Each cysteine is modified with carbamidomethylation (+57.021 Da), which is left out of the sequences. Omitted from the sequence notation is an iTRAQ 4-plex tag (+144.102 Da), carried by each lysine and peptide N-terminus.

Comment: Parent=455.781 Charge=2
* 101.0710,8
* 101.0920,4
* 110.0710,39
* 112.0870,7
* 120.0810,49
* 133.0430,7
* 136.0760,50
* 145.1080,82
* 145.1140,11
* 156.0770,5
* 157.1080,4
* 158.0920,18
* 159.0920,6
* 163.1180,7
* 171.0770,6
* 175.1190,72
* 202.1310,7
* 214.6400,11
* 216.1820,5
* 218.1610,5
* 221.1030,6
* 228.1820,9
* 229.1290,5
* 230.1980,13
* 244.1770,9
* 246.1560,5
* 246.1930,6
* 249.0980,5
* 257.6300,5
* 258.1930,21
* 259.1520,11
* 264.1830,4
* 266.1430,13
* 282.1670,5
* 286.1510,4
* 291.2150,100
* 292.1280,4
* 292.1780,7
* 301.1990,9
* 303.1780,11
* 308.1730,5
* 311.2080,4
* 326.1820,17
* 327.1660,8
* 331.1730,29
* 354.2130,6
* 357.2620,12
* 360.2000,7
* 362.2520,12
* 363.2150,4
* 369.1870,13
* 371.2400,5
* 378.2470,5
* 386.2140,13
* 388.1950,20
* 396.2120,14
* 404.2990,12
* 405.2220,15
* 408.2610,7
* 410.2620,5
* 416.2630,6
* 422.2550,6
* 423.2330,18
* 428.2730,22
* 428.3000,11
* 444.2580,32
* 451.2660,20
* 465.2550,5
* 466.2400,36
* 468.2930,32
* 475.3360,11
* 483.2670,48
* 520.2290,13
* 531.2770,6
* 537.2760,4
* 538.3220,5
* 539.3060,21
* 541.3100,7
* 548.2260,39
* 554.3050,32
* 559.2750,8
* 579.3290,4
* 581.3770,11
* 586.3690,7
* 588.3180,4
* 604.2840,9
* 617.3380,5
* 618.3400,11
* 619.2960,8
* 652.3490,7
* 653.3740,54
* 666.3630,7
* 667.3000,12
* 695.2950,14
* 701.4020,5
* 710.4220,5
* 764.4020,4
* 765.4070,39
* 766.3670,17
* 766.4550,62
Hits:
1. IVAPPGGR [98%]
PTMs: only the fixed ones
Formula: C38[13C]3H71N12[15N]O10
Theoretical neutral mass: 909.5518 Da
Matched intensity: 29%
Bonds covered: 5 of 7
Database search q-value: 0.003
Residues the ladder does not order: P5-G7
Ions assigned: 112.09 is imm(R-NH3), 145.11 is tag ion, 157.11 is y1-H2O, 158.09 is y1-NH3, 175.12 is y1, 230.20 is a1, 258.19 is b1, 357.26 is b2, 369.19 is y4-NH3, 386.21 is y4, 428.30 is b3, 466.24 is y5-NH3, 483.27 is y5, 537.28 is y6-NH3, 554.31 is y6, 653.37 is y7

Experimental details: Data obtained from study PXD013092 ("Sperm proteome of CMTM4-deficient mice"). The sample derives from Mus musculus. Sample conditions: material: sperm; itraq mix: Cmtm4 knockout and wild type. Enzyme used for proteolysis: trypsin. Acquired on Q Exactive.